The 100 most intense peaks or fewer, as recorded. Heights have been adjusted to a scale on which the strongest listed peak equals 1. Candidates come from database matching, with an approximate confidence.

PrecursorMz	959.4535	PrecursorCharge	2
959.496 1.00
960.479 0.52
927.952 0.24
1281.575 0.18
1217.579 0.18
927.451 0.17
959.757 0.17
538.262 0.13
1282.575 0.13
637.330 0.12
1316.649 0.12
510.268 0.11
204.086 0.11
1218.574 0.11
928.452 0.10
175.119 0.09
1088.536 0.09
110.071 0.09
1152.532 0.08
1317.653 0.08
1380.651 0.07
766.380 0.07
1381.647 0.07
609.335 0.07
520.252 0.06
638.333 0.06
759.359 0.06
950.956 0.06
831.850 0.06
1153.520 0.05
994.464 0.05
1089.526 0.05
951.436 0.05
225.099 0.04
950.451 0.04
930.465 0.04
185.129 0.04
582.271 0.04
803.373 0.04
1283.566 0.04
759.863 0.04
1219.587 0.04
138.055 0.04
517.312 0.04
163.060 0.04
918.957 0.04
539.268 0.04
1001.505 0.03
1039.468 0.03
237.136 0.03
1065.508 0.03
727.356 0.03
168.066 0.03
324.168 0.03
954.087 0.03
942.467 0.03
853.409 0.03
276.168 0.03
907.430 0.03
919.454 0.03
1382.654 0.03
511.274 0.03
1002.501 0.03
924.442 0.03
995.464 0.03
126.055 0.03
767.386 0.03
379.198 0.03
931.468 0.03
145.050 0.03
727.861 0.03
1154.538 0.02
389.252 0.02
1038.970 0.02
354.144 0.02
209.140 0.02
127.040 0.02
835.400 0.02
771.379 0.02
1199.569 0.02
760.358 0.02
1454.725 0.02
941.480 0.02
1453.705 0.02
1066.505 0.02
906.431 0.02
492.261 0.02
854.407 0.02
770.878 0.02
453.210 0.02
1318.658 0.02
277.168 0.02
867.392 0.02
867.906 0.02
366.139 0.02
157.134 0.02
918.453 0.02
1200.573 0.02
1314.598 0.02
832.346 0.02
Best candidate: LAESHVESASNM(ox)EQLTR
Estimated probability: 0.99
Error: +1.4 ppm
Observed mass: 1916.892 Da
Residues whose order the peaks leave open: L1-A2, E3-S4, N11-E13
Peak annotations: 175.119 (y1), 276.168 (y2), 389.252 (y3), 517.312 (y4), 907.430 (y7), 994.464 (y8), 1065.508 (y9), 1152.532 (y10), 1281.575 (y11), 1380.651 (y12), 759.359 (y13++), 867.392 (y15++), 185.129 (b2), 538.262 (b5), 637.330 (b6), 766.380 (b7), 853.409 (b8), 924.442 (b9), 930.465 (y8-CH4SO), 1001.505 (y9-CH4SO), 1088.536 (y10-CH4SO), 1217.579 (y11-CH4SO), 1316.649 (y12-CH4SO), 1453.705 (y13-CH4SO), 727.356 (y13-CH4SO++), 520.252 (b5-H2O), 835.400 (b8-H2O), 906.431 (b9-H2O), 157.134 (a2), 510.268 (a5), 609.335 (a6), 927.451 (p-CH4SO++), 950.451 (p-H2O++), 324.168 (int SHV), 354.144 (int ESH), 453.210 (int ESHV), 110.071 (Imm-H), 511.274 (a5 13C), 539.268 (b5 13C), 638.333 (b6 13C), 727.861 (y13-CH4SO++ 13C), 759.863 (y13++ 13C), 760.358 (y13++ 13C2), 767.386 (b7 13C), 854.407 (b8 13C), 927.952 (p-CH4SO++ 13C), 928.452 (p-CH4SO++ 13C2), 931.468 (y8-CH4SO 13C), 950.956 (p-H2O++ 13C), 995.464 (y8 13C), 1002.501 (y9-CH4SO 13C), 1066.505 (y9 13C), 1218.574 (y11-CH4SO 13C), 1219.587 (y11-CH4SO 13C2), 1282.575 (y11 13C), 1317.653 (y12-CH4SO 13C), 1318.658 (y12-CH4SO 13C2), 1381.647 (y12 13C), 1382.654 (y12 13C2)

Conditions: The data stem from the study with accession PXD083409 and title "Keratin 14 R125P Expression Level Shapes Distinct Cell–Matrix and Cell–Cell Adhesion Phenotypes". Species sampled: Homo sapiens. Conditions of this sample: material: integrin adhesion complexes from keratinocytes; time: 72 h culture; extract: DTBP-crosslinked integrin adhesion complex isolation, in-gel trypsin digestion. Digestion: trypsin. The measurements were made on Q Exactive HF.